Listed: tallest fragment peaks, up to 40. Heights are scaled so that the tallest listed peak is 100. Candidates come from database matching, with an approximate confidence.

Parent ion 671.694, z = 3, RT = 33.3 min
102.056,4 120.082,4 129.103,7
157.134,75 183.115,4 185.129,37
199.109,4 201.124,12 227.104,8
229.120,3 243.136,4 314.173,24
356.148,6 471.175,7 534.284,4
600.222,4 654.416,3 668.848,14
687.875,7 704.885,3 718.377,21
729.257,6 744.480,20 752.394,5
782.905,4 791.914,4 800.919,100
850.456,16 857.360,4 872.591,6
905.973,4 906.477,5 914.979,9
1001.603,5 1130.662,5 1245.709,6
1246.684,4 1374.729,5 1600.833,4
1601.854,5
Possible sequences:
- AIEVPEEDEEKPRILVF	0.99
Mods: none; Molecular formula: C91H145N21O30; Bond coverage: 8 of 16; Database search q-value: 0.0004; Protein: Putative adenylylsulfate reductase-associated electron transfer protein QmoB (SAMN02745219_03060, A0A1M6L585); Residues: 591-607; Precursor neutral mass: 2012.060 Da; Termini: one end was not made by the enzyme; Residues whose order the peaks leave open: A1-I2, E9-K11, P12-F17
Fragment assignments:
800.92 → y13++
157.13 → a2+
185.13 → b2+
314.17 → b3+
744.48 → y6+
850.46 → y14++
201.12 → int EV-CO
914.98 → y15++
227.10 → int PE
471.18 → int PEED
687.88 → y11++
729.26 → int PEEDEE
1245.71 → y10+
356.15 → int PEE
1130.66 → y9+
1374.73 → y11+
752.39 → y12++
906.48 → y15-H2O++ isotope
199.11 → int PE-CO
243.14 → int IE
102.06 → Imm-E
600.22 → int PEEDE
905.97 → y15-H2O++
791.91 → y13-H2O++
120.08 → Imm-F
1600.83 → y13+
229.12 → int EV

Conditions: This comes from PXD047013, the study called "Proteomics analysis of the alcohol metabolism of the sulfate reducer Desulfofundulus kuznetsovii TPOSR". The sample was sourced from Desulfofundulus sp. TPOSR. The sample: strain: TPOSR (DSM 110707); genome: GCF_011393055.1; material: cells; time: mid-exponential phase. Enzymatic digestion was performed using trypsin. MS/MS on Orbitrap Exploris 480, fragmentation by HCD.